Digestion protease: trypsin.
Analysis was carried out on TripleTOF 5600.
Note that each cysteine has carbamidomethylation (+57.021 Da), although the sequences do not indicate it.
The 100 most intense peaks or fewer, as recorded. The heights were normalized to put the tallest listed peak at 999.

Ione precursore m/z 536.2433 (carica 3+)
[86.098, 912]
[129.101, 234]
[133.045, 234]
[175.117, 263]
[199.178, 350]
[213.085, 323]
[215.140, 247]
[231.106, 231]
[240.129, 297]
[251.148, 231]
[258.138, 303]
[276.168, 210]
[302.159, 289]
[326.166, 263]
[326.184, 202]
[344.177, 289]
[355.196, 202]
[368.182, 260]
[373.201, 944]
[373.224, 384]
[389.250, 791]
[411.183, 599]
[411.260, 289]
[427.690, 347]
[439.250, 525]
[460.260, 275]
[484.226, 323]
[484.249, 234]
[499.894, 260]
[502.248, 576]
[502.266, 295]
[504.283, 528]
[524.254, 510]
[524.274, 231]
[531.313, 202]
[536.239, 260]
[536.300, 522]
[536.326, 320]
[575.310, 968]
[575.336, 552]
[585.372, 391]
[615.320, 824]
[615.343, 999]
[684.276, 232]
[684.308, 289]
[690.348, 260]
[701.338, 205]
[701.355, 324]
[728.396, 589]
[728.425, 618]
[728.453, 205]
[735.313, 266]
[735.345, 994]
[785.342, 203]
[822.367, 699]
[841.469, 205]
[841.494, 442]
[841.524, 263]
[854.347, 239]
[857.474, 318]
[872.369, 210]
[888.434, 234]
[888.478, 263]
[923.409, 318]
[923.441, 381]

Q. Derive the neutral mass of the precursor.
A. M = (m/z − 1.00728) × 3 = 1605.708 Da.

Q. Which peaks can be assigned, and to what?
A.
86.10 immonium L/I
175.12 y1
251.15 b2
368.18 y6++
389.25 y3
411.18 b3
427.69 b7-H2O++
504.28 y4
524.27 b4
536.24 precursor+++
575.31 y5
684.31 b5
735.35 y6
785.34 b6
822.37 y7
872.37 b7
923.44 y8

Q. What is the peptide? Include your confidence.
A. HLCLCTSCADTLR, probability 99%

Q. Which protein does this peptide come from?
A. E3 ubiquitin-protein ligase MGRN1 (MGRN1, O60291), residues 295 to 307.

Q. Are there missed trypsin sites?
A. No, none.

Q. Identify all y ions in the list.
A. y1, y3, y4, y5, y6, y7 and y8.